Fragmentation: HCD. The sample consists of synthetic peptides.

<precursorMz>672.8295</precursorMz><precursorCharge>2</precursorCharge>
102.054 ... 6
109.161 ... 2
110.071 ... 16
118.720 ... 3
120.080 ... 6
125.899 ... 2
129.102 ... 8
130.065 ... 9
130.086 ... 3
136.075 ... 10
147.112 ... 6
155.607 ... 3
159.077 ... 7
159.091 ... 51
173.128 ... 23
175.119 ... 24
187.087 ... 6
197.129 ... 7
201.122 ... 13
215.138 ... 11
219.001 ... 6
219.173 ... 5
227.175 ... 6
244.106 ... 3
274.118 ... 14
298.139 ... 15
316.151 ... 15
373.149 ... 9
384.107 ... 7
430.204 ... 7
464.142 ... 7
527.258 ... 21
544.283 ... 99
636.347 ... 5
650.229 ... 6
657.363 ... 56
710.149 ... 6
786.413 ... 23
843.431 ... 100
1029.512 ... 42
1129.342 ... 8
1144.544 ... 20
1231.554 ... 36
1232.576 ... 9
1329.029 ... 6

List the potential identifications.
ISDWGELPNGTR [99%]

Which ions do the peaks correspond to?
y1 +R = 175.119, y5 = 544.283, y6 +L = 657.363, y7 +E = 786.413, y8 +G = 843.431, y9 +W = 1029.512, y10 +D = 1144.544, y11 +S = 1231.554, b2 +IS = 201.122, b3 +D = 316.151, y4-NH3 = 430.204, y5-NH3 = 527.258, b3-H2O = 298.139, a2 = 173.128, internal-GT = 159.077, internal-WG = 244.106, internal-WGE = 373.149, imm. E = 102.054, imm. W = 159.091

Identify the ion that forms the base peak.
That peak, m/z 843.431, is y8: the last 8 residues (GELPNGTR), charge 1+.